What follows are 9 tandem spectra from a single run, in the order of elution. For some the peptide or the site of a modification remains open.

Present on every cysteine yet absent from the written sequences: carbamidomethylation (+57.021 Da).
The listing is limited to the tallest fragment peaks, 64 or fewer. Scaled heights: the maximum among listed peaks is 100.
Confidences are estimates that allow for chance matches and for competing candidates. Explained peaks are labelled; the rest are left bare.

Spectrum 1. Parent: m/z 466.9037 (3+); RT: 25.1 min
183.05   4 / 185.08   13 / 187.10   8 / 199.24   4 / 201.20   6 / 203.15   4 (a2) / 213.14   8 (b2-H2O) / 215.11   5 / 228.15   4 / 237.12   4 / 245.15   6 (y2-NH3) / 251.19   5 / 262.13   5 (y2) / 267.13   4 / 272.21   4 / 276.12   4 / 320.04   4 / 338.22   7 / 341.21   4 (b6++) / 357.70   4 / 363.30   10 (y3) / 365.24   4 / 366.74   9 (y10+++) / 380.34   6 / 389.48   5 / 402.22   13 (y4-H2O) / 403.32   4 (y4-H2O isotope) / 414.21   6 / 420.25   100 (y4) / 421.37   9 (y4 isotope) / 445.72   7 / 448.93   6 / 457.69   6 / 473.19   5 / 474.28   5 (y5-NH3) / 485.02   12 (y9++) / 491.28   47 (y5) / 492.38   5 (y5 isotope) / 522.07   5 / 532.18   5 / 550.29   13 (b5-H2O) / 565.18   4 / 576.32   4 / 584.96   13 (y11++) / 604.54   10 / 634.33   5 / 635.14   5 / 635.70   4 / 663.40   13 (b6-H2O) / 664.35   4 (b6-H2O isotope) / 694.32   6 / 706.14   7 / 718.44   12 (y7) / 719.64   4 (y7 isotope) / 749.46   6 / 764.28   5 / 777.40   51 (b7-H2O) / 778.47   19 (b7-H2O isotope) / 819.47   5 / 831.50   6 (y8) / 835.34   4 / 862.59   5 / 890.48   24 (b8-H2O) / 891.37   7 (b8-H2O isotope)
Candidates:
1. ETAEHLNLAGTSR: confident, 99%
Formula: C57H95N19O22
Monoisotopic mass: 1397.6899 Da
Error: -0.5 ppm
Bonds covered: 9 of 12
Source protein: Liprin-beta-1 (Ppfibp1, Q8C8U0)
Observed mass: 1397.689 Da

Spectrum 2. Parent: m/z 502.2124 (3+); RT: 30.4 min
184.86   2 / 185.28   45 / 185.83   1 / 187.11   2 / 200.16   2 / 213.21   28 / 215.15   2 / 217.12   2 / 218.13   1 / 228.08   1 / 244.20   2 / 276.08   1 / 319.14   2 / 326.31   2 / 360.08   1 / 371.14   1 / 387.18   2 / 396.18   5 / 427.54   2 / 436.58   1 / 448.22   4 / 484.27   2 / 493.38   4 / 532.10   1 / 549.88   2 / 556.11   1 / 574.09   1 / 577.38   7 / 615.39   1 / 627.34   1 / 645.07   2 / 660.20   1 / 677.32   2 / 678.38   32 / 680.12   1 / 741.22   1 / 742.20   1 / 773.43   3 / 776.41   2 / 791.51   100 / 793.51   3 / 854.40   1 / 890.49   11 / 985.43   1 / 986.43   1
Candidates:
1. DCMLMSQHEEPK: fairly confident, 90%
Formula: C60H97N17O22S3
Monoisotopic mass: 1503.6156 Da
Error: -0.2 ppm
Bonds covered: 0 of 11
Source protein: Importin-11 (Ipo11, Q8K2V6)
Observed mass: 1503.615 Da

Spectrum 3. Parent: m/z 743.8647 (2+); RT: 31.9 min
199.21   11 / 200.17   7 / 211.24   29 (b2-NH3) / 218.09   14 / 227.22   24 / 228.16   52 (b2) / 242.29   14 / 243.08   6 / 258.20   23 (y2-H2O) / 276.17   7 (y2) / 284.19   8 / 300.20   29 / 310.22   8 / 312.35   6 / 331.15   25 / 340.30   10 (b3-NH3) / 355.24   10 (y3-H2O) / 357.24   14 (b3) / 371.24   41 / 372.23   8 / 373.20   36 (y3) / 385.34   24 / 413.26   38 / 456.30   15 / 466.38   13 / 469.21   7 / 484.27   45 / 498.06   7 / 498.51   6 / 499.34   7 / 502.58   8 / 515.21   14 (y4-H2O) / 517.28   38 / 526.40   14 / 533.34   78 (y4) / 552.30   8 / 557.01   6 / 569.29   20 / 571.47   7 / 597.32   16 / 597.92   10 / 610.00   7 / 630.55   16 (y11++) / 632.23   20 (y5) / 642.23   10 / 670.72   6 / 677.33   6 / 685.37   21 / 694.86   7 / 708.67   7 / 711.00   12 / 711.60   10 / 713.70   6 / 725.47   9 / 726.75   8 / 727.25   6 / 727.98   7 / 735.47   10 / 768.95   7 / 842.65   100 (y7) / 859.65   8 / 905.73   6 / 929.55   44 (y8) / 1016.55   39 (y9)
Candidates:
1. VQENSSPLVCPEK: confident, 99%
Formula: C62H103N17O23S
Monoisotopic mass: 1485.7133 Da
Error: +1.0 ppm
Bonds covered: 9 of 12
Source protein: tRNA N(3)-cytidine methyltransferase METTL2 (Mettl2, Q8BMK1)
Observed mass: 1485.715 Da

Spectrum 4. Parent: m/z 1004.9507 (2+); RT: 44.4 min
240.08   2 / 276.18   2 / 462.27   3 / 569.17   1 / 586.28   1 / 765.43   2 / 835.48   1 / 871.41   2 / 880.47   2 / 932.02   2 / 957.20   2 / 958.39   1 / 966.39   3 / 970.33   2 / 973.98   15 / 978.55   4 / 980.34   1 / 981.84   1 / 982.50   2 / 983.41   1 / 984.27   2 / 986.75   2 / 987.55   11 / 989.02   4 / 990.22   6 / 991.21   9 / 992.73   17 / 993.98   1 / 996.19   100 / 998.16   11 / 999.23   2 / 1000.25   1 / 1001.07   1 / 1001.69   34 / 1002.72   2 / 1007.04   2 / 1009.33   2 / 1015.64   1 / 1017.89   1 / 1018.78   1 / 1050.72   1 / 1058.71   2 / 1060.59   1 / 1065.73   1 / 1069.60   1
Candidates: no confident match
Observed mass: 2007.887 Da

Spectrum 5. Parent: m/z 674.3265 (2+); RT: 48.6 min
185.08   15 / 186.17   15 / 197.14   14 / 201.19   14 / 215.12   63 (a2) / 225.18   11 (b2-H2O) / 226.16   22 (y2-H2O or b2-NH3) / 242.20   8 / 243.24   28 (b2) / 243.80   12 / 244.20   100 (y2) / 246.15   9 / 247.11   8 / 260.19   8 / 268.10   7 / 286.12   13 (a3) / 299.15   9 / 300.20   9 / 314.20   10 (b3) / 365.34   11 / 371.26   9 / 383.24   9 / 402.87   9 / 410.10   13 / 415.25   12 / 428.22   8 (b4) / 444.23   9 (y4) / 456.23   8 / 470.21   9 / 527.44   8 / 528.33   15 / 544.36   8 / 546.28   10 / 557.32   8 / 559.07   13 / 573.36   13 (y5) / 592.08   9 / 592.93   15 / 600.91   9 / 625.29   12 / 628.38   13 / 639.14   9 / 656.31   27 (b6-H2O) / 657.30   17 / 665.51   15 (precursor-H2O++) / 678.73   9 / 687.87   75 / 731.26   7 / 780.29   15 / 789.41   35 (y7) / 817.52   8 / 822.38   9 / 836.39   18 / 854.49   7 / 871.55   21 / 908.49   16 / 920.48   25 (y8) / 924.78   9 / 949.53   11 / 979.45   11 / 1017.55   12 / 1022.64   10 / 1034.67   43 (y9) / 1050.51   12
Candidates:
1. ELANMDTESIPK: confident, 99%
Formula: C56H94N14O22S
Monoisotopic mass: 1346.6388 Da
Error: -0.2 ppm
Bonds covered: 7 of 11
Source protein: G-protein coupled receptor-associated sorting protein 1 (Gprasp1, Q5U4C1)
Observed mass: 1346.638 Da

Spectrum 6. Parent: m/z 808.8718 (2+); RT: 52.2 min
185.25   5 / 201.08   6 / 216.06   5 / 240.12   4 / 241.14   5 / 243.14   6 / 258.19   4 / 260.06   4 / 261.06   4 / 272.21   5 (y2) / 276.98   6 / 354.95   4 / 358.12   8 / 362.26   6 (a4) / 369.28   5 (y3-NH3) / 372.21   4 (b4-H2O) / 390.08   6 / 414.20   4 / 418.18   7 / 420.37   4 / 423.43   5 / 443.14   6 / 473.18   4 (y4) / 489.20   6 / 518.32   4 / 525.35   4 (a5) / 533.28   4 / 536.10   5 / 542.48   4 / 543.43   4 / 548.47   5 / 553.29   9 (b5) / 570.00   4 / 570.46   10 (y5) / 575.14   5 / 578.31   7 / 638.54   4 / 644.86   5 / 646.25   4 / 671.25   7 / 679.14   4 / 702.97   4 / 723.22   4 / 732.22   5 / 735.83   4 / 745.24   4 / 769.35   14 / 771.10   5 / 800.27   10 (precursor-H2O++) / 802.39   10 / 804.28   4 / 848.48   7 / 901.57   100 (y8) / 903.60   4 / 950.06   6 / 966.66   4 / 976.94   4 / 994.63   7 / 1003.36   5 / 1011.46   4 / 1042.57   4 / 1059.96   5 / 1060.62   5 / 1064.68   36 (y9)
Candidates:
1. SSSQYYPSFPSNPR: confident, 99%
Formula: C72H101N19O24
Monoisotopic mass: 1615.7267 Da
Error: +1.5 ppm
Bonds covered: 5 of 13
Source protein: Transcription factor E2-alpha (Tcf3, P15806)
Observed mass: 1615.729 Da

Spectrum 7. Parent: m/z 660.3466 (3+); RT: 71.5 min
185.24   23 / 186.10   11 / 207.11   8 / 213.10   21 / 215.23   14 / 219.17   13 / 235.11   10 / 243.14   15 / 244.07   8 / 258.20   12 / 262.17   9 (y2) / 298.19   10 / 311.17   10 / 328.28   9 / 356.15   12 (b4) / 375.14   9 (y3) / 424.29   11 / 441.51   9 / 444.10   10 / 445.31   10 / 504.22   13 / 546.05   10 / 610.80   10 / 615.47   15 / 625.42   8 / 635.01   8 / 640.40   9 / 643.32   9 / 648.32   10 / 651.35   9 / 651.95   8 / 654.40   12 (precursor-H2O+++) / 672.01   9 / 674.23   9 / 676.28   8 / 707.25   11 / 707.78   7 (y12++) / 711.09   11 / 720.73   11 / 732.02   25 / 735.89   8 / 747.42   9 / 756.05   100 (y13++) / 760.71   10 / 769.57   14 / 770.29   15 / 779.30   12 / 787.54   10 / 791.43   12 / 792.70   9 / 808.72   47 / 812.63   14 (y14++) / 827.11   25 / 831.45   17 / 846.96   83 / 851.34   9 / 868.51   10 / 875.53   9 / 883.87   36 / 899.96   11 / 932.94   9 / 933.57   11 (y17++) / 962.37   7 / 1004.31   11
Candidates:
1. LGANLPCEADVHTLILDK: leaning, 75%
Observed mass: 1978.018 Da

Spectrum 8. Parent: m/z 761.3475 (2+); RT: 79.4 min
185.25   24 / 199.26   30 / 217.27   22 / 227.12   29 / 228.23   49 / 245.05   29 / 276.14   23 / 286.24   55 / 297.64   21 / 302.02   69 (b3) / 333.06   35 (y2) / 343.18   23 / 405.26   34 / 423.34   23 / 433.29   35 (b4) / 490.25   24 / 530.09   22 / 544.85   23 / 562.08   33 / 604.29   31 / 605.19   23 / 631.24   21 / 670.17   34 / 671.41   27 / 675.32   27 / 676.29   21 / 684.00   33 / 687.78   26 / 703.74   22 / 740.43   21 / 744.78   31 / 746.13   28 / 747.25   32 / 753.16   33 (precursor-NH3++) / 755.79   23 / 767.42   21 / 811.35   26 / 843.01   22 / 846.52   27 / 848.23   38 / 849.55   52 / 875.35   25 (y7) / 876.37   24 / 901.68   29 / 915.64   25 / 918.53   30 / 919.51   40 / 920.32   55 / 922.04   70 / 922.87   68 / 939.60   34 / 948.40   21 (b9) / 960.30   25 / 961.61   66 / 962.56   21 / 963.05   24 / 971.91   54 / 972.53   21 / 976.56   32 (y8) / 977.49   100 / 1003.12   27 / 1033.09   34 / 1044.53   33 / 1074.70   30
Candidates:
1. DADMLTGDEQIWK: fairly confident, 90%
Formula: C65H100N16O24S
Monoisotopic mass: 1520.6817 Da
Error: -0.8 ppm
Bonds covered: 6 of 12
Source protein: Histone-lysine N-methyltransferase SMYD3 (Smyd3, Q9CWR2)
Observed mass: 1520.680 Da

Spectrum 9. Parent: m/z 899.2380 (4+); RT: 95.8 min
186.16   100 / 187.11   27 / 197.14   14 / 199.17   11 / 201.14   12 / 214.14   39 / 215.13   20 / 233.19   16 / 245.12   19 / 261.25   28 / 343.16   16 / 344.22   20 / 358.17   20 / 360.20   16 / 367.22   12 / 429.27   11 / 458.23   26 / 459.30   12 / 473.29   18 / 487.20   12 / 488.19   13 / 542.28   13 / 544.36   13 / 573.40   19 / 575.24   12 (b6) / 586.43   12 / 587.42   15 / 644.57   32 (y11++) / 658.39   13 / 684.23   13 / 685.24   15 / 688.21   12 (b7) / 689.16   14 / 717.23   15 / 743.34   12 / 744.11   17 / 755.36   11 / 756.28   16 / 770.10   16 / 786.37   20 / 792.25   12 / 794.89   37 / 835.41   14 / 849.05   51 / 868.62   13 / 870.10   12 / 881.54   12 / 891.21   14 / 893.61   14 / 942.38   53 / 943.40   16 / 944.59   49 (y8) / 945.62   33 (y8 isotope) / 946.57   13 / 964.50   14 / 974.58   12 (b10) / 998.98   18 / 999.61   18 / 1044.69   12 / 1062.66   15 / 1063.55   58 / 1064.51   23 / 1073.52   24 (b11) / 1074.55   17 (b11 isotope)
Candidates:
1. LAATAFITQGVPVYLFSDITPTPFVPYTVSHLK: fairly confident, 90%
Formula: C173H261N37O46
Monoisotopic mass: 3592.9221 Da
Error: +0.2 ppm
Bonds covered: 6 of 32
Source protein: Phosphopentomutase (Pgm2, Q7TSV4)
Observed mass: 3592.923 Da

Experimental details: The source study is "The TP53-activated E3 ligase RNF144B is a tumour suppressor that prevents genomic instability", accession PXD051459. Organism of origin: Mus musculus. Conditions of this sample: material: oncogene-expressing (E1A, HRas G12V) mouse embryonic fibroblasts; genotype: Rnf144b knockdown (shRNA); medium: DMEM with 10% FBS. The protease here was trypsin. Data were collected with HCD fragmentation on Orbitrap Eclipse. Fragment m/z values are accurate only to about 0.5.